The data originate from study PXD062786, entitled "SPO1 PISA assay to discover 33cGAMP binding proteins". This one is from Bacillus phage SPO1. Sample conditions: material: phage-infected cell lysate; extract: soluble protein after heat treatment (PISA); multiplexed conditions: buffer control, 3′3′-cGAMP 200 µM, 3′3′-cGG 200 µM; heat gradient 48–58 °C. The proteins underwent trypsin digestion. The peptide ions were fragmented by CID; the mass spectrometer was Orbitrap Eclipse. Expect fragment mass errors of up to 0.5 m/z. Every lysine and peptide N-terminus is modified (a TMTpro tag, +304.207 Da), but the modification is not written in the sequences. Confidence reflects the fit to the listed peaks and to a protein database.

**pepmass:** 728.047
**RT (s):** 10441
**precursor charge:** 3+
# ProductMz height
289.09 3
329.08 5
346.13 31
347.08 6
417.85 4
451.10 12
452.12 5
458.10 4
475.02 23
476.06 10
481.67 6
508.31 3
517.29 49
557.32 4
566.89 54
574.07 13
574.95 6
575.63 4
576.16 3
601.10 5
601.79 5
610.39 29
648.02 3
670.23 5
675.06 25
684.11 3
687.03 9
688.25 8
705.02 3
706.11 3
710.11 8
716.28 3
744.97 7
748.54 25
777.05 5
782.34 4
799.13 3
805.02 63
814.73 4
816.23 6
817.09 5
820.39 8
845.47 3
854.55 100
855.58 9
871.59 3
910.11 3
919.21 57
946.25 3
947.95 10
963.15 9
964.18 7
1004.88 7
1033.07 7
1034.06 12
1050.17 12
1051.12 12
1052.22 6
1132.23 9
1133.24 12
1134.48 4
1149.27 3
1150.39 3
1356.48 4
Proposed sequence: TLEEGQAVSFEIVEGNR, 99%
Mods: only the fixed ones
Molecular formula: C88[13C]7H153N23[15N]2O33
Calculated monoisotopic mass: 2181.1238 Da
Observed mass: 2181.119 Da
Assignments: y3 346.13, y4 475.02, b7^2+ or y9-NH3^2+ 517.29, b8^2+ 566.89, y5 574.07, y11^2+ or b9^2+ 610.39, b3 648.02, y6 687.03, b11^2+ 748.54, b4 777.05, y7-NH3 799.13, b12^2+ 805.02, b13^2+ 854.55, b14^2+ 919.21, y8 963.15, y8 isotope 964.18, y9 1050.17, b8 1132.23, y10 1149.27